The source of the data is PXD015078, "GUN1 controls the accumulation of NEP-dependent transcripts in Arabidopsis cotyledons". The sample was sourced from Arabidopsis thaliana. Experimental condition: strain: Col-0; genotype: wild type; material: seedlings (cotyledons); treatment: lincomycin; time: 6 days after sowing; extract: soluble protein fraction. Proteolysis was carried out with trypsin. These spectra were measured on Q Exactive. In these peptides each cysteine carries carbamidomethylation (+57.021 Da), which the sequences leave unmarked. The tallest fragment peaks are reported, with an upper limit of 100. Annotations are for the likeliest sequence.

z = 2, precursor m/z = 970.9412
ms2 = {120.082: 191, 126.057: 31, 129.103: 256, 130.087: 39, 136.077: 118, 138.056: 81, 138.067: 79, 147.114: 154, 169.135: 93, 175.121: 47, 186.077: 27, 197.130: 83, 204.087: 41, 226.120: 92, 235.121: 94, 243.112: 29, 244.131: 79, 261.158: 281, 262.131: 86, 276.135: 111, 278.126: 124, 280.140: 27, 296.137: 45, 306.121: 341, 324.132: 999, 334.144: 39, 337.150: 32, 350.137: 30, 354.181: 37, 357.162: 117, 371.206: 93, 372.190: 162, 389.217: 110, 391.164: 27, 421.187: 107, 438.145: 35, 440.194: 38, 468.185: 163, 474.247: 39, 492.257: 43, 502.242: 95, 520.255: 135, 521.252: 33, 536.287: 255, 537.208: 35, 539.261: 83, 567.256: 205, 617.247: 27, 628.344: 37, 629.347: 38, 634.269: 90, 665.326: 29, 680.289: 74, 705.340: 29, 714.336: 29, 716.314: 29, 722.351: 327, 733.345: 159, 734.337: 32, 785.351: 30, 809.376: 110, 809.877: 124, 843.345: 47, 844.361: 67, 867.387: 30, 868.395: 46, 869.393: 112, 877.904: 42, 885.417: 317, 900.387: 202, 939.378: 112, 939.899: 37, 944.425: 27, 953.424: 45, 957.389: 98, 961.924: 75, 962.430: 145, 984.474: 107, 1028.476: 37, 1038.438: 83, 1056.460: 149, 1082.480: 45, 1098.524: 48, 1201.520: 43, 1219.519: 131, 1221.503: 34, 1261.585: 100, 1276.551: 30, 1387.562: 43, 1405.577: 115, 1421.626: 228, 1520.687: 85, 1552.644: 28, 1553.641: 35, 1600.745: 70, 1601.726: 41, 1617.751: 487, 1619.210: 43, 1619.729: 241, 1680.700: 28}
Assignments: 147.114 = y(1) +K | 261.158 = y(2) +N | 389.217 = y(3) +Q | 536.287 = y(4) +F | 665.326 = y(5) +E | 722.351 = y(6) +G | 885.417 = y(7) +Y | 984.474 = y(8) +V | 1098.524 = y(9) +N | 1261.585 = y(10) +Y | 1421.626 = y(11) +C | 1520.687 = y(12) +V | 1617.751 = y(13) +P | 809.376 = y(13)++ | 877.904 = y(14)++ +H | 324.132 = b(3) +EGH | 421.187 = b(4) +P | 520.255 = b(5) +V | 680.289 = b(6) +C | 843.345 = b(7) +Y | 957.389 = b(8) +N | 1056.460 = b(9) +V | 1219.519 = b(10) +Y | 1276.551 = b(11) +G | 1405.577 = b(12) +E | 1552.644 = b(13) +F | 1680.700 = b(14) +Q | 129.103 = y(1)-H2O | 130.087 = y(1)-NH3 | 244.131 = y(2)-NH3 | 371.206 = y(3)-H2O | 372.190 = y(3)-NH3 | 867.387 = y(7)-H2O | 868.395 = y(7)-NH3 | 869.393 = y(14)-NH3++ | 306.121 = b(3)-H2O | 502.242 = b(5)-H2O | 939.378 = b(8)-H2O | 1038.438 = b(9)-H2O | 1201.520 = b(10)-H2O | 1387.562 = b(12)-H2O | 296.137 = a(3) | 492.257 = a(5) | 961.924 = parent-H2O++ | 962.430 = parent-NH3++ | 169.135 = internal PV-CO | 197.130 = internal PV | 235.121 = internal HP | 243.112 = internal QN | 276.135 = internal FQ | 334.144 = internal GEF | 350.137 = internal YGE | 357.162 = internal PVC | 438.145 = internal CYN | 634.269 = internal PVCYN | 120.082 = immonium F | 136.077 = immonium Y | 809.877 = y(13)++ iso1 | 1553.641 = b(13) iso1
Suggested sequence: EGHPVCYNVYGEFQNK
Confidence: 99%
PTMs: only the fixed ones; Molecular formula: C86H121N23O27S; Error: +8.0 ppm; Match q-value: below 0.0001; Measured neutral mass: 1939.868 Da; Residues the ladder does not order: E1-G2